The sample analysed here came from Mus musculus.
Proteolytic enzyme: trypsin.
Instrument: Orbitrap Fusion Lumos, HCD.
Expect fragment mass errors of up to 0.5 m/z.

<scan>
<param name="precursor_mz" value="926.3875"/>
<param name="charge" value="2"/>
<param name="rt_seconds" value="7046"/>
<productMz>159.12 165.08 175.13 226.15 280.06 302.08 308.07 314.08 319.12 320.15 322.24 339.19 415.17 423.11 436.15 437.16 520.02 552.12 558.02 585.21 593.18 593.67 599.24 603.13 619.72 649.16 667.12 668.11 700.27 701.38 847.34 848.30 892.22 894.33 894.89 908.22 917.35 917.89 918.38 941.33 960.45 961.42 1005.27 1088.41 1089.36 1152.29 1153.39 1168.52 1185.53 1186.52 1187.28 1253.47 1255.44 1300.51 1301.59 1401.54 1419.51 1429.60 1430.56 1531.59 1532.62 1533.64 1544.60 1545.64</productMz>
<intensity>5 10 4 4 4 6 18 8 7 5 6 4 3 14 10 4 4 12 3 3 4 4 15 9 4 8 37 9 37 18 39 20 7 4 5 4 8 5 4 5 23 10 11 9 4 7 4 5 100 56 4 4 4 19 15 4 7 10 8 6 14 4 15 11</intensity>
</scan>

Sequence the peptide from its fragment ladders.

Precursor (2+) at m/z 926.3875: neutral mass 1850.760 Da.

y series, C-terminal residue first, counted from water plus a proton (19.018):
y1 175.13: +156.11 = R
y2 322.24: +147.11 = F
y3 436.15: +113.91 = N
y4 599.24: +163.09 = Y
y5 700.27: +101.03 = T
y6 847.34: +147.07 = F
y7 960.45: +113.11 = L/I
y8 1088.41: +127.96 = K/Q
y9 1185.53: +97.12 = P
y10 1300.51: +114.98 = D
y11 1429.60: +129.09 = E
y12 1544.60: +115.00 = D
What is left from the last y ion to MH+: 307.17 = tentatively C(+57.02) + F, or C(+57.02) + M(+15.99), order unknown

b series, N-terminal end first, starting from the mass of a proton (1.007):
b2 308.07: +307.06 = tentatively C(+57.02) + F, or C(+57.02) + M(+15.99), order unknown
b3 423.11: +115.04 = D
b4 552.12: +129.01 = E
b5 667.12: +115.00 = D
b7 892.22: +225.10 = tentatively K/Q + P, order unknown
b8 1005.27: +113.05 = L/I
b9 1152.29: +147.02 = F
b10 1253.47: +101.18 = T

What the steps support is <gap 307.06>DEDP(K/Q)LFTYNFR; they leave the rest open. L = Leu or Ile.

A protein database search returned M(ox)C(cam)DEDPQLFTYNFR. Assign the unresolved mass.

M(ox)C(cam) accounts for the 307.06 gap (calc. 307.066).
The peptide's calculated mass is 1850.760 Da.

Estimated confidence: confident, 99%
Peaks accounted for: [(175.13, "y1"), (280.06, "a2"), (308.07, "b2"), (322.24, "y2"), (423.11, "b3"), (436.15, "y3"), (437.16, "y3 M+1"), (552.12, "b4"), (593.18, "y9++"), (599.24, "y4"), (649.16, "b5-H2O"), (667.12, "b5"), (668.11, "b5 M+1"), (700.27, "y5"), (701.38, "y5 M+1"), (847.34, "y6"), (848.30, "y6 M+1"), (892.22, "b7"), (917.35, "parent-H2O++"), (960.45, "y7"), (961.42, "y7 M+1"), (1005.27, "b8"), (1088.41, "y8"), (1089.36, "y8 M+1"), (1152.29, "b9"), (1153.39, "b9 M+1"), (1168.52, "y9-NH3"), (1185.53, "y9"), (1186.52, "y9 M+1"), (1253.47, "b10"), (1300.51, "y10"), (1301.59, "y10 M+1"), (1429.60, "y11"), (1430.56, "y11 M+1"), (1544.60, "y12"), (1545.64, "y12 M+1")]